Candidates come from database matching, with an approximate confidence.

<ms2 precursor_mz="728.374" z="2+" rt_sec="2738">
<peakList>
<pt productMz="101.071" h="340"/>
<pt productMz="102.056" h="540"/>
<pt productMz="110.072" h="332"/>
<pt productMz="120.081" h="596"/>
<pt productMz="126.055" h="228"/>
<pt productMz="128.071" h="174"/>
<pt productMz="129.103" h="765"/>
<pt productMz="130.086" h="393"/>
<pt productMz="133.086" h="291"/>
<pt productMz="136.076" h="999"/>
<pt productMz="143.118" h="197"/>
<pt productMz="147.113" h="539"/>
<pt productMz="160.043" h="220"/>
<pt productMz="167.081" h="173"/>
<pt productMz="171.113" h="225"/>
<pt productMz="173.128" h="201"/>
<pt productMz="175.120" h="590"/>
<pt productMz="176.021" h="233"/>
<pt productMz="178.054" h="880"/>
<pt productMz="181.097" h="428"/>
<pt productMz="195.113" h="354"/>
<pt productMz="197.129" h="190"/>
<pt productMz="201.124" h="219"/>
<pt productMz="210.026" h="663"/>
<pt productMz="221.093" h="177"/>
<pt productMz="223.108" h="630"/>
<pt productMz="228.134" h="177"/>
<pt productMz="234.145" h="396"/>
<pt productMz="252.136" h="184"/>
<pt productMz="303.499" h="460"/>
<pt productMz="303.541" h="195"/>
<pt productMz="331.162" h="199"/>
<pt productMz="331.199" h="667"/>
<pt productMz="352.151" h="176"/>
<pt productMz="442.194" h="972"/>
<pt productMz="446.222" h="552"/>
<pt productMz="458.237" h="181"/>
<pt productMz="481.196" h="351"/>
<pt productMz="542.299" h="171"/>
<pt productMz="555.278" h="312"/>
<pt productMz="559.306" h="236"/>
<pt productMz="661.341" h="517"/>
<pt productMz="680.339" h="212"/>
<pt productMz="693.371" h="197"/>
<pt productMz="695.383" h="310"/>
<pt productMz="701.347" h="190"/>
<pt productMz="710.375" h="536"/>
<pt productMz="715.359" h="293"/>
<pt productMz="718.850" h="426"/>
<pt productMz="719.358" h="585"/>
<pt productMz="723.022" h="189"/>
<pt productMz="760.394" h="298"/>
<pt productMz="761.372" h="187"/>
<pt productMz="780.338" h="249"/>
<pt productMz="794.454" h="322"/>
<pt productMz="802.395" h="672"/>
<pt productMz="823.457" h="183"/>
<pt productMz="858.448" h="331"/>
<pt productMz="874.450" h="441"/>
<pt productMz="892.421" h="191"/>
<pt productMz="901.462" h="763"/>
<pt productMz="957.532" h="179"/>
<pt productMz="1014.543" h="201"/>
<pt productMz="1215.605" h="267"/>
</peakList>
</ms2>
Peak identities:
* 101.07 = Q immonium
* 129.10 = y1-H2O
* 130.09 = y1-NH3
* 147.11 = y1
* 171.11 = a2
* 181.10 = b2-H2O
* 442.19 = b4
* 555.28 = b5
* 715.36 = y7
* 719.36 = precursor-H2O^2
* 802.40 = y8
* 901.46 = y9
* 1014.54 = y10
Proposed peptide: [Acetyl]-VGDQIVSGPDADIK [very low, 35%] or other [medium, 65%]
Precursor neutral mass: 1454.733 Da

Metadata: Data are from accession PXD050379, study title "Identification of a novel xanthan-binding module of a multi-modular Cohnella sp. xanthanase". Sample from Cohnella sp. Recorded for this sample: strain: 56 VKM B-36720; genome: JAZDQE000000000; material: culture supernatant (secretome); extract: in-gel tryptic digest. Cleavage enzyme: trypsin. Precursors were fragmented using HCD; instrument: Q Exactive HF.